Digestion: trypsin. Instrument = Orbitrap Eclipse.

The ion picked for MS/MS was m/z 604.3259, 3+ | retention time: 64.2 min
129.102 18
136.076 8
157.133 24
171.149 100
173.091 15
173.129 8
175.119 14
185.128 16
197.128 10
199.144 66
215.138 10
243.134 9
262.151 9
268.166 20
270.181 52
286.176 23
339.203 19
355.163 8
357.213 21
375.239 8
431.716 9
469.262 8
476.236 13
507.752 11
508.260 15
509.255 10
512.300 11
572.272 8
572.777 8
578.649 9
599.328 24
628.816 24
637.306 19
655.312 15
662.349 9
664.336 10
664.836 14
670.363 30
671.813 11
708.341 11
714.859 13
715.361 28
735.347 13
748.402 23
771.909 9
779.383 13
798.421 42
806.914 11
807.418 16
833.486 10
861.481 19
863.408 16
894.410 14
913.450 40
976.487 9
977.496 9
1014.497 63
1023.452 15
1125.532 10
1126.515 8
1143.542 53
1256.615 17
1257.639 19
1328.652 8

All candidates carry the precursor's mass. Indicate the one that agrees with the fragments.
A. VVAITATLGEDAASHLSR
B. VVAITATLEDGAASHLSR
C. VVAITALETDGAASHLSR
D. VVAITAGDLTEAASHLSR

Candidate C. Matches (b and y ions) = 13 for A, 15 for B, 19 for C and 13 for D.

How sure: confident, 99%
Explained peaks: 157.133 -> AI-CO internal, 171.149 -> a2, 173.091 -> TA internal, 175.119 -> y1, 185.128 -> AI internal, 197.128 -> IT-H2O internal, 199.144 -> b2, 215.138 -> IT internal, 243.134 -> LE internal, 262.151 -> y2, 268.166 -> AIT-H2O internal, 270.181 -> b3, 286.176 -> AIT internal, 357.213 -> AITA internal, 375.239 -> y3, 507.752 -> y10^2+, 512.300 -> y4, 572.272 -> y11^2+, 572.777 -> y11^2+ M+1, 599.328 -> y5, 628.816 -> y12^2+, 664.336 -> y13^2+, 664.836 -> y13^2+ M+1, 670.363 -> y6, 714.859 -> y14^2+, 798.421 -> y8, 806.914 -> y16^2+, 807.418 -> y16^2+ M+1, 913.450 -> y9, 1014.497 -> y10, 1125.532 -> y11-H2O, 1126.515 -> y11-NH3, 1143.542 -> y11, 1256.615 -> y12